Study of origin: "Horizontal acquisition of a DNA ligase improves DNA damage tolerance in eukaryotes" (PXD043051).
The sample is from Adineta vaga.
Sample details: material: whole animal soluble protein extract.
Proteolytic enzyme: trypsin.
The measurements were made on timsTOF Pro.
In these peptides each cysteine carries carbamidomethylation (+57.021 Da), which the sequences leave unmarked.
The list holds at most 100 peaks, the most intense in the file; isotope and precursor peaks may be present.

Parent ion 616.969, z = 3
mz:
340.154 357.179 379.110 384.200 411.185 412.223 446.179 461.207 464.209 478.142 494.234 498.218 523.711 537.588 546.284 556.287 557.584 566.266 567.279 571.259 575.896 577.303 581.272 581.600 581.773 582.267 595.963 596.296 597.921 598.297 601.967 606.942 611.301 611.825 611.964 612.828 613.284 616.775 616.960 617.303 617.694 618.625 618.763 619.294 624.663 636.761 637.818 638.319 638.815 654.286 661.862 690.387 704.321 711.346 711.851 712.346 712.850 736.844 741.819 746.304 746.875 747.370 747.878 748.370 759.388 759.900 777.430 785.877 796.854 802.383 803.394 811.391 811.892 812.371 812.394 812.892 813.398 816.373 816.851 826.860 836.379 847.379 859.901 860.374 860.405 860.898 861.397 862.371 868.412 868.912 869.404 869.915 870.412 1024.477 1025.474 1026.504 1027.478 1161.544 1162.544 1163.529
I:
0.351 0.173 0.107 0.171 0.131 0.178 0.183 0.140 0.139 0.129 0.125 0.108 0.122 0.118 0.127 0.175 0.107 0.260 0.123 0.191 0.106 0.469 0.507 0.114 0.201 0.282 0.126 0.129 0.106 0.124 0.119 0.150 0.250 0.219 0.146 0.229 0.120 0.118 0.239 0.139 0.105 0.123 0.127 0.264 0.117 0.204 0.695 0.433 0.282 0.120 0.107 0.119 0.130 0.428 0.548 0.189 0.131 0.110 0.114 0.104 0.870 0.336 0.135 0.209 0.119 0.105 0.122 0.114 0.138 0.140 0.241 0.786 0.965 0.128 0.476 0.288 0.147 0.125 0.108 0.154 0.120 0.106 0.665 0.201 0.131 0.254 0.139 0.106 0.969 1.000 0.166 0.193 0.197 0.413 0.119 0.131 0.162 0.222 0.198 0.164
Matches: {"LNEAFIHSCSILMGEK": "near certain, 99%"}
Molecular formula: C80H129N21O25S2; Theoretical neutral mass: 1847.8910 Da; Intensity explained: 58%; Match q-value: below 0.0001
Assigned peaks:
340.154	b3-NH3
357.179	b3
411.185	b4-NH3
464.209	y4
498.218	int(IHSC)
571.259	b10-H2O²⁺
577.303	y5
581.272	y10²⁺
581.773	y10²⁺ M+1
611.301	parent-NH3³⁺
637.818	y11²⁺
638.319	y11²⁺ M+1
638.815	y11²⁺ M+2
690.387	y6
711.346	y12²⁺
711.851	y12²⁺ M+1
712.346	y12²⁺ M+2
712.850	y12²⁺ M+3
746.875	y13²⁺
747.370	y13²⁺ M+1
747.878	y13²⁺ M+2
777.430	y7
802.383	y14-H2O²⁺
811.391	y14²⁺
811.892	y14²⁺ M+1
812.394	y14²⁺ M+2
812.892	y14²⁺ M+3
859.901	y15-NH3²⁺
860.405	y15-NH3²⁺ M+1
868.412	y15²⁺
868.912	y15²⁺ M+1
1024.477	y9
1025.474	y9 M+1
1161.544	y10
1162.544	y10 M+1